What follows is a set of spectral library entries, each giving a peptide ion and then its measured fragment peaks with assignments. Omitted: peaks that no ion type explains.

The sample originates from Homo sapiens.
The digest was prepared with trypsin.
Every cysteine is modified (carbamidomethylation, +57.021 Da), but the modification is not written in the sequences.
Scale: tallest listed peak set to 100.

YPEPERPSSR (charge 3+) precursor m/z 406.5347
136.076 100 immonium Y
175.118 18 y1
199.107 25 internal-PE-28
227.101 18 internal-PE
301.669 16 y5^2
414.720 99 y7^2
446.232 14 y4
470.233 23 y8-18^2
479.240 34 y8^2
527.767 87 y9^2
Est. probability: 99%

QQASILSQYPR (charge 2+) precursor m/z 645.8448
101.071 11 a1
136.075 7 immonium Y
175.118 11 y1
239.112 28 b2-18
240.096 52 b2-17
255.142 12 y2-17
257.122 14 b2
272.170 27 y2
310.149 7 b3-18
311.133 26 b3-17
398.164 17 b4-17
435.233 13 y3
563.289 7 y4
636.835 82 parent-18^2
650.319 76 y5
763.405 100 y6
876.493 32 y7
963.522 41 y8
1034.551 73 y9
Est. probability: 99%

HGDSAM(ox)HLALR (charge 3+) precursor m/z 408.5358
86.097 14 immonium L/I
110.071 100 immonium H
175.119 21 y1
195.088 7 b2
305.195 14 y5^2
359.238 23 y3
376.642 8 b7^2
387.201 19 parent-64^3
397.144 7 b4
468.179 11 b5
472.322 26 y4
551.221 15 b6-64
609.386 11 y5
Est. probability: 99%